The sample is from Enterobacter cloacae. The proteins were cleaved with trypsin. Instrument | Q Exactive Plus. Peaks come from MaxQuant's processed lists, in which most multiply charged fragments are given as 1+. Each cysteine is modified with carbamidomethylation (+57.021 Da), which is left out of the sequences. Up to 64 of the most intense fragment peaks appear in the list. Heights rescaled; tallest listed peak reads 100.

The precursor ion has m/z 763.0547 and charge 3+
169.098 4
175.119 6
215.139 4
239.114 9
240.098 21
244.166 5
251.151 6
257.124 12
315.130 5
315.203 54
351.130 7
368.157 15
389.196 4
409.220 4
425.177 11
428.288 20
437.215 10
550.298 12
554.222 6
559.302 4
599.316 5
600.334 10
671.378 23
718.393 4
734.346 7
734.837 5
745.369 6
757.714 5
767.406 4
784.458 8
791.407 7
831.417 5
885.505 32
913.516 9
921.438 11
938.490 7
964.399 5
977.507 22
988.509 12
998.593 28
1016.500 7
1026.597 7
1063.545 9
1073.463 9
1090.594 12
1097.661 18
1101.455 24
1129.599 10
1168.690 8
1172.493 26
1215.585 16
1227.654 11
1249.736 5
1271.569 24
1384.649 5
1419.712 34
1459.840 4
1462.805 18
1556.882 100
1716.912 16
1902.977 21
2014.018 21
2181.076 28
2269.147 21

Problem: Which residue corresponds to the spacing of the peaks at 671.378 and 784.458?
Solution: The separation is 113.080, consistent with leucine or isoleucine (L/I) at residue mass 113.084.

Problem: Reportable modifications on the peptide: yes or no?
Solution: No modifications to list.

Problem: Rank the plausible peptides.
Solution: QQQGECPPGHAVITLAGDLPAK
How sure: very strong

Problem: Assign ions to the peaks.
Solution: 169.098: int PA | 215.139: int IT | 239.114: b2-H2O+ | 240.098: b2-NH3+ | 257.124: b2+ | 315.130: int QGE | 315.203: y3+ | 368.157: b3-NH3+ | 389.196: int PPGH | 425.177: b4-NH3+ | 428.288: y4+ | 554.222: b5-NH3+ | 559.302: int PPGHAV | 600.334: y6+ | 671.378: y7+ | 784.458: y8+ | 885.505: y9+ | 921.438: b18-H2O++ | 964.399: b9-H2O+ | 998.593: y10+ | 1097.661: y11+ | 1101.455: b10-H2O+ | 1168.690: y12+ | 1172.493: b11-H2O+ | 1271.569: b12-H2O+ | 1384.649: b13-H2O+ | 1459.840: y15+ | 1556.882: y16+ | 1716.912: y17+ | 1902.977: y19+ | 2014.018: y20-NH3+